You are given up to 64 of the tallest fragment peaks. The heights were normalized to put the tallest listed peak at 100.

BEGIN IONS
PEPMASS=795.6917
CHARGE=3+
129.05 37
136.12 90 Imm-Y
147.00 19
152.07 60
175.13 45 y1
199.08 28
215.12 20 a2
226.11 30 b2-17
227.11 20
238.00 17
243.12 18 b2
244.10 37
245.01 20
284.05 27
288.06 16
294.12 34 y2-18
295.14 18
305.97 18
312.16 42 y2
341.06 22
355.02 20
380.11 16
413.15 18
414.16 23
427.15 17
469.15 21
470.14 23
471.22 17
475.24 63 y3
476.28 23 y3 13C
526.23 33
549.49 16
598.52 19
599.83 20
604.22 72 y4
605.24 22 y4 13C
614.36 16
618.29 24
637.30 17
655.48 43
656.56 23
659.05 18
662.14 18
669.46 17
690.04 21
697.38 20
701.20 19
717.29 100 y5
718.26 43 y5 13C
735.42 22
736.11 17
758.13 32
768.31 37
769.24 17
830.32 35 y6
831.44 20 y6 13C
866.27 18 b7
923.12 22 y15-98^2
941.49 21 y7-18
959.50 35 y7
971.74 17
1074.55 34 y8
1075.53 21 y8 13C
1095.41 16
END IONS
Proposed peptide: KNSIT[Phospho]EISDNEDELLEYHR [40%]; or KNS[Phospho]ITEISDNEDELLEYHR [40%]; or KNSITEIS[Phospho]DNEDELLEYHR [15%]
The fragments leave the site open.
Protein's organism: Mus musculus; Observed mass: 2384.053 Da

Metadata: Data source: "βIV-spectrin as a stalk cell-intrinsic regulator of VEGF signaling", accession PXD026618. Material from Mus musculus was analysed. Sample conditions: material: endothelial cells; extract: phosphopeptide enrichment, TiO2. Data acquired on Orbitrap Fusion Lumos. Fragments were measured at unit resolution, so match them within 0.5 m/z.